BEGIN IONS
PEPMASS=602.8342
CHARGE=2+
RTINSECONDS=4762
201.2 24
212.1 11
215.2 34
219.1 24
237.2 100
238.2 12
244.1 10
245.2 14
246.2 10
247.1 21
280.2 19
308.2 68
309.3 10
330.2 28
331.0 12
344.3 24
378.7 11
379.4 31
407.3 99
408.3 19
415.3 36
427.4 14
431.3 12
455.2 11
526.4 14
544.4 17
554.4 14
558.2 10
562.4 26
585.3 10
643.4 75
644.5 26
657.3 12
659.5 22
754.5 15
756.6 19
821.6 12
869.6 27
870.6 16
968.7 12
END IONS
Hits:
1) TIEAFPPIVFA	0.99
PTMs: none; Elemental formula: C60H89N11O15; Monoisotopic mass: 1203.6540 Da; Precursor error: -0.1 ppm; Intensity explained: 45%; Bond coverage: 8 of 10
Explained peaks: b2 at 215.2, y2 at 237.2, b3 at 344.3, b4 at 415.3, y4-H2O at 431.3, b5-H2O at 544.4, b5 at 562.4, y6 at 643.4, y6 isotope at 644.5, b6 at 659.5, b7 at 756.6, b8 at 869.6, b8 isotope at 870.6, b9 at 968.7

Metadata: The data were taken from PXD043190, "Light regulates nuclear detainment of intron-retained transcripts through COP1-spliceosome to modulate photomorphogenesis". Sample organism: Arabidopsis thaliana. Sample details: genotype: DCS4 overexpression (Flag tag); treatment: immunoprecipitation bait DCS4 (Flag tag). Digestion: trypsin. Fragmentation was carried out by HCD, with Orbitrap Fusion as the instrument. Fragment masses are of low resolution, good to about 0.5 m/z.